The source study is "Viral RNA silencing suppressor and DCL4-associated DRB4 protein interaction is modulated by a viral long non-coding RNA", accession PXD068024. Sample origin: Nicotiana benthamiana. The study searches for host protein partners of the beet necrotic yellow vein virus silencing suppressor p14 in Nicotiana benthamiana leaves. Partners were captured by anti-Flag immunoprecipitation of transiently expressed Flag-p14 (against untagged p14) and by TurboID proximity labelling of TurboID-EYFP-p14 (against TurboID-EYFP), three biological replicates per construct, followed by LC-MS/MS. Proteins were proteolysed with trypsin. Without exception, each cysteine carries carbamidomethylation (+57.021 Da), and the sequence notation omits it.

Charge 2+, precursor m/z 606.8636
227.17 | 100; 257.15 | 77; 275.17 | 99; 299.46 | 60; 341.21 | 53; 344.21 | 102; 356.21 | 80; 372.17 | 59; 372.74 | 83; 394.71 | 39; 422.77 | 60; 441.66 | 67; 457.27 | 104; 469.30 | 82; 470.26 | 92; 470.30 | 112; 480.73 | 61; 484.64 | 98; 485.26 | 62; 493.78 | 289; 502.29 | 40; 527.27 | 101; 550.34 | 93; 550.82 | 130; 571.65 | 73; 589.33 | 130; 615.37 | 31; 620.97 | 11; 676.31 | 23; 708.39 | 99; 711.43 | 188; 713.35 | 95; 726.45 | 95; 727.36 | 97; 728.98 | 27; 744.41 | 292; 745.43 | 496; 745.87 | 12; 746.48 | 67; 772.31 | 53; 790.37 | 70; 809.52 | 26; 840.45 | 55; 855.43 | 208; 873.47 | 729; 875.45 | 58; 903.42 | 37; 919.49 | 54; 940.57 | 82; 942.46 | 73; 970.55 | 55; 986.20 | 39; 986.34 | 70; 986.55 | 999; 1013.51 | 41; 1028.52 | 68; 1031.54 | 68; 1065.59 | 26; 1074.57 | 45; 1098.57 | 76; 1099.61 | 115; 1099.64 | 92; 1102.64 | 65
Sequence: LIIEELNLQK, probability 99%
Modifications: none
Chemical formula: C55H97N13O17
Calculated mass: 1211.7125 Da
Precursor mass error: +0.1 ppm
Cleavages seen: 6 of 9
Fragment matches:
mz,ion
275.17,y2
502.29,y4
744.41,y6
873.47,y7
986.55,y8
493.78,y8^2
1099.64,y9
227.17,b2
469.30,b4
711.43,b6
341.21,int LNL
470.26,int ELNL